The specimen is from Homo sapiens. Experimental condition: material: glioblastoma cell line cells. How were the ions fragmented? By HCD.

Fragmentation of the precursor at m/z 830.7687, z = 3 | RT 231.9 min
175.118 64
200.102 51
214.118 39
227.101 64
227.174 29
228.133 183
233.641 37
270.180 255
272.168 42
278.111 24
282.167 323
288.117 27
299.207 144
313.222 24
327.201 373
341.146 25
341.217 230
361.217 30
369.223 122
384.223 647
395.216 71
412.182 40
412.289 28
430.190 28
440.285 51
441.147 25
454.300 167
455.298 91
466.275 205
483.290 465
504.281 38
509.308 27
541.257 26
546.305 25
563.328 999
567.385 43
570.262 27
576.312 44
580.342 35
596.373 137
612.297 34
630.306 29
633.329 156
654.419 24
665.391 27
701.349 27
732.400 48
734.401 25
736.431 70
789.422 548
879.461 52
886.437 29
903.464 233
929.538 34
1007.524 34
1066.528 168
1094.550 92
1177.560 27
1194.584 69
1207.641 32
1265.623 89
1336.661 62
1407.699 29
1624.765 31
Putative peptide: (carb)-ILGGVISAISEAAAQYNPEPPPPR
Estimated confidence: firm
Modifications: carbamylation on the N-terminus
Calculated mass: 2489.2914 Da
Mass error: -2.9 ppm
Matched intensity: 79%
Protein's organism: Homo sapiens
Neutral mass: 2489.284 Da
Order not fixed by the main ion series: I1-L2, S7-E11, P18-E19
Explained peaks: 175.118 y1; 200.102 AQ internal; 214.118 GGV internal; 227.101 PE internal; 228.133 LGG internal; 233.641 y4(2+); 270.180 b2; 272.168 y2; 278.111 YN internal; 282.167 y5(2+); 288.117 SEA internal; 299.207 a3; 327.201 b3; 341.146 NPE internal; 369.223 y3; 384.223 b4; 395.216 y7(2+); 455.298 a5; 466.275 y4; 483.290 b5; 546.305 y5-NH3; 563.328 y5; 596.373 b6; 665.391 b7-H2O; 736.431 b8-H2O; 789.422 y7; 886.437 y8-NH3; 903.464 y8; 1066.528 y9; 1177.560 y10-NH3; 1194.584 y10; 1265.623 y11; 1336.661 y12; 1407.699 y13